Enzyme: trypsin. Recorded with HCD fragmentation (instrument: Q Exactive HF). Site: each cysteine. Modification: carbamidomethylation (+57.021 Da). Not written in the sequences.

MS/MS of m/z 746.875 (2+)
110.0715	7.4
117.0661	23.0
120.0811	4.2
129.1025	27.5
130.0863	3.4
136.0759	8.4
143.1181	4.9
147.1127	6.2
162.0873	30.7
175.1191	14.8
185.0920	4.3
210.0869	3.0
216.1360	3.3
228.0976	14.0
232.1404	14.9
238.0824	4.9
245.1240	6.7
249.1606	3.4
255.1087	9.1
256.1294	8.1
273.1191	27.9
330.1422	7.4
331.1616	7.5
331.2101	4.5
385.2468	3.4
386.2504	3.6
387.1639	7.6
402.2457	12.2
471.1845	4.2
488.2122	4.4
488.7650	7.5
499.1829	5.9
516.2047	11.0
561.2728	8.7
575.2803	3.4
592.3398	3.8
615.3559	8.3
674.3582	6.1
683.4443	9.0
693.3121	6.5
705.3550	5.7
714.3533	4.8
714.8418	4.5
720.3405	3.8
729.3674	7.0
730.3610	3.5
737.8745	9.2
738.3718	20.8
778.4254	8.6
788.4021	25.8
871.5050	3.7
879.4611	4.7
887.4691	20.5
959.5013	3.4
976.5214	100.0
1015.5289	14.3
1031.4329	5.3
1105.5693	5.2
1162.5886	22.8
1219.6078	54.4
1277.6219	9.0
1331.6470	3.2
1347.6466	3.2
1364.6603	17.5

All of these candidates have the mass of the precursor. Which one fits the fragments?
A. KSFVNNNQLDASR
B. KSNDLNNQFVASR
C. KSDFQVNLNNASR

Answer: C, KSDFQVNLNNASR.

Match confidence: 90%
Peak labels: 120.08 (Imm-F), 175.12 (y1), 216.14 (b2), 245.12 (y2-NH3), 255.11 (int. NAS-H2O), 273.12 (int. NAS), 331.16 (b3), 387.16 (int. NNAS), 561.27 (y5), 674.36 (y6), 705.36 (b6), 737.87 (parent-H2O++), 738.37 (parent-NH3++), 788.40 (y7), 887.47 (y8), 1015.53 (y9), 1162.59 (y10), 1277.62 (y11), 1364.66 (y12)